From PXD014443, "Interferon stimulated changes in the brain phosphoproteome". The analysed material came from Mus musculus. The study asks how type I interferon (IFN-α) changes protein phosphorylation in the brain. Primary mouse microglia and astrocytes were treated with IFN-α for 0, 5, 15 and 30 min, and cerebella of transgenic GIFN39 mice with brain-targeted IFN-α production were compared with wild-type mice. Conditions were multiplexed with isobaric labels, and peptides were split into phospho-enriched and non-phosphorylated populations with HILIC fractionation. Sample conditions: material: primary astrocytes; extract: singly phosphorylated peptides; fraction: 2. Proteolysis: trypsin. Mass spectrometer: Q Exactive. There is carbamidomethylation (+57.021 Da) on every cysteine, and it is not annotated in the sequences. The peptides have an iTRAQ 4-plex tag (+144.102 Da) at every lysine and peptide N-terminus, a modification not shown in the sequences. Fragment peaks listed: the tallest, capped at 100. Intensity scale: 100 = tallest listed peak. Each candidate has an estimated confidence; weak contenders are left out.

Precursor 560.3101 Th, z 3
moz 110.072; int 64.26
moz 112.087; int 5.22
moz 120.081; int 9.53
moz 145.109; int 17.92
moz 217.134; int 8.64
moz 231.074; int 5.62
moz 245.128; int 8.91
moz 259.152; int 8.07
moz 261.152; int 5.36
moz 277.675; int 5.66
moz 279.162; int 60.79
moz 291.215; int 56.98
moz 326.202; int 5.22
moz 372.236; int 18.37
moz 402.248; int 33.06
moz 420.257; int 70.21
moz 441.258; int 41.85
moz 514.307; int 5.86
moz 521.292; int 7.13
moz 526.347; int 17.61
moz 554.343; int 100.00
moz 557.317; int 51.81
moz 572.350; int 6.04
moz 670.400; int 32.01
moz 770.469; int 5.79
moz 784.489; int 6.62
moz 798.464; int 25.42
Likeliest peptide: NLS(+79.97)LPFILHEK
Estimated confidence: confident
Modifications: phosphorylation on S3 | Monoisotopic mass: 1677.9099 Da | Share of listed intensity explained: 90% | Bond coverage: 7 of 10 | Protein match: Cationic amino acid transporter 2 (Slc7a2, P18581) | Position in protein: 643-653 | Order taken from the database: S3-L4, P5-I7
Labelled peaks:
* 110.072 = H immonium
* 120.081 = F immonium
* 145.109 = intact tag
* 217.134 = int PF-CO
* 245.128 = int PF
* 259.152 = b1
* 279.162 = y3++
* 291.215 = y1
* 372.236 = b2
* 402.248 = y2-H2O
* 420.257 = y2
* 441.258 = b3-H3PO4
* 514.307 = y7++
* 554.343 = b4-H3PO4
* 557.317 = y3
* 670.400 = y4
* 798.464 = b6-H3PO4